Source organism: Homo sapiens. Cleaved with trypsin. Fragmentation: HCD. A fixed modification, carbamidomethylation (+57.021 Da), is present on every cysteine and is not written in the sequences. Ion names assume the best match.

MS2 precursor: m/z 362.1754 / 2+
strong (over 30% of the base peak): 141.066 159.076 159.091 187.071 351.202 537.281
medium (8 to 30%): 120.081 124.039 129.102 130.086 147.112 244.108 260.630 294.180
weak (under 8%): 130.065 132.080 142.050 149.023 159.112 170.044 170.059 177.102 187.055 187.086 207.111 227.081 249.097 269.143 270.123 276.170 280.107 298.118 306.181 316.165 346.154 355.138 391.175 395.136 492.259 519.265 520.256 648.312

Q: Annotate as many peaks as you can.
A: 147.11 [y1]; 294.18 [y2]; 351.20 [y3]; 537.28 [y4]; 269.14 [y4²⁺]; 187.07 [b2]; 129.10 [y1-H2O]; 130.09 [y1-NH3]; 276.17 [y2-H2O]; 520.26 [y4-NH3]; 260.63 [y4-NH3²⁺]; 648.31 [y5-H2O]; 355.14 [b3-H2O]; 159.08 [a2]; 244.11 [internal WG]; 391.18 [internal WGF]; 120.08 [immonium F]; 159.09 [immonium W]

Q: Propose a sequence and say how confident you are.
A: GEWGFK (confidence 95%)

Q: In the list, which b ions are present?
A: b2.

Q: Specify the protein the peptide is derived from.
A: COP9 signalosome complex subunit 2 (COPS2, P61201), residues 65 to 70.